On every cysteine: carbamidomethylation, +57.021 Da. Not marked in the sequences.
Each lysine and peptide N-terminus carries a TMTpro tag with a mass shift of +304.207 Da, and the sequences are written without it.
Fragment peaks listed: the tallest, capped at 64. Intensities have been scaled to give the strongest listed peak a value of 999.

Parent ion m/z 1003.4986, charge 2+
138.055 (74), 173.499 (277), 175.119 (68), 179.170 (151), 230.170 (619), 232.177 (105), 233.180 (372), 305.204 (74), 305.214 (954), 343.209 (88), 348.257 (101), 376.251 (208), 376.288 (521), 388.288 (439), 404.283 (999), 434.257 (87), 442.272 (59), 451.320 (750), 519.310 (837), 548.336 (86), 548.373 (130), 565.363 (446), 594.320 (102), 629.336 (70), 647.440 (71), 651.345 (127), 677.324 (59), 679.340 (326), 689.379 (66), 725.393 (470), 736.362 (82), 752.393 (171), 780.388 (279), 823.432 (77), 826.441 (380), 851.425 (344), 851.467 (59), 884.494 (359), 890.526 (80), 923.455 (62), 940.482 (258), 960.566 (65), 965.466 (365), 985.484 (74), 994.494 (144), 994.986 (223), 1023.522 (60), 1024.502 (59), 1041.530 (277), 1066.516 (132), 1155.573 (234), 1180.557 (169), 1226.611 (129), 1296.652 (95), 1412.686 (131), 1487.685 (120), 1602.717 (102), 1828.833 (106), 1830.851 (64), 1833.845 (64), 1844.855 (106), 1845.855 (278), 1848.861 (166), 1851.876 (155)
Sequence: VDCTANTNTCNK
Assignment confidence: near certain, 99%
Modifications: only the fixed ones
Elemental formula: C68[13C]14H138N20[15N]4O29S2
Mass error: -1.4 ppm
Explained intensity: 64%
From protein: Protein disulfide-isomerase A3 (Pdia3, P11598)
Explained peaks: b1 (404.283), intact tag (305.214), b2 (519.310), y1 (451.320), a1 (376.288), y3 (725.393), y2 (565.363), y4 (826.441), b6 (965.466), b5 (851.425), b3 (679.340), b4 (780.388), y6 (1041.530), y5 (940.482), y7 (1155.573), precursor-NH3++ (994.986), a4 (752.393), b8 (1180.557), precursor-H2O++ (994.494), b7 (1066.516), y8 (1226.611), a3 (651.345), y10 (1487.685), y11 (1602.717), y2-NH3 (548.336), a5 (823.432), y5-NH3 (923.455), y6-H2O (1023.522), y6-NH3 (1024.502)

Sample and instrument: Source species: Rattus norvegicus. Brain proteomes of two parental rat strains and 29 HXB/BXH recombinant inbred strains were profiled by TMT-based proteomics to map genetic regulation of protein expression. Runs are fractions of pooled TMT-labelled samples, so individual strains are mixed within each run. Sample details: material: whole brain. Cleaved with trypsin. MS instrument: Orbitrap Fusion | fragmentation: HCD.